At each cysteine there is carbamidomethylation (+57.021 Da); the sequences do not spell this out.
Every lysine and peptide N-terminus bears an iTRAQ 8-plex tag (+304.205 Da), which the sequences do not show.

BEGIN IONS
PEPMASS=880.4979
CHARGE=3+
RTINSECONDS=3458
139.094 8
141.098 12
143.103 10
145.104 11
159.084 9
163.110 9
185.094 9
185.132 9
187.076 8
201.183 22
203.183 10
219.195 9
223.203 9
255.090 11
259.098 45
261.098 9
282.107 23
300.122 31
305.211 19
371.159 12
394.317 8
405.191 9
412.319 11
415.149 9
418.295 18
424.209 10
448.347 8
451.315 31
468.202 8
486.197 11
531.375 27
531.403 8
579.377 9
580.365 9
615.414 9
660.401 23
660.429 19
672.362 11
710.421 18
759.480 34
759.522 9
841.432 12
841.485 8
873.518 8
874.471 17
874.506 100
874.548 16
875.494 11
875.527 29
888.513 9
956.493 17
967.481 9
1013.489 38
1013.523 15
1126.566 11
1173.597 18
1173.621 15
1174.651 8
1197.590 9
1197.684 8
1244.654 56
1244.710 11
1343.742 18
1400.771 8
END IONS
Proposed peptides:
  LLEVDPSDAVVAIGDMMQK (very strong)
Modified residues: only the fixed ones | Formula: C101[13C]14H195N27[15N]2O36S2 | Monoisotopic mass: 2638.4171 Da | Precursor error: +20.7 ppm | Explained intensity: 40% | Bonds covered: 13 of 18 | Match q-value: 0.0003 | Precursor neutral mass: 2638.472 Da | Residues whose order the peaks leave open: P6-D8, V11-I13, D15-M16
Fragment annotation: 451.315 [y1]; 579.377 [y2]; 710.421 [y3]; 956.493 [y5]; 1013.523 [y6]; 418.295 [b1]; 531.375 [b2]; 660.429 [b3]; 759.480 [b4]; 874.506 [b5]; 1173.621 [b8]; 1244.654 [b9]; 1343.742 [b10]; 874.471 [p-H2O 3+]; 305.211 [whole tag]

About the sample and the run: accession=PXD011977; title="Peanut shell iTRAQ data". The analysed material came from Arachis hypogaea. The proteins had been digested by trypsin. What were the spectra measured on? TripleTOF 5600.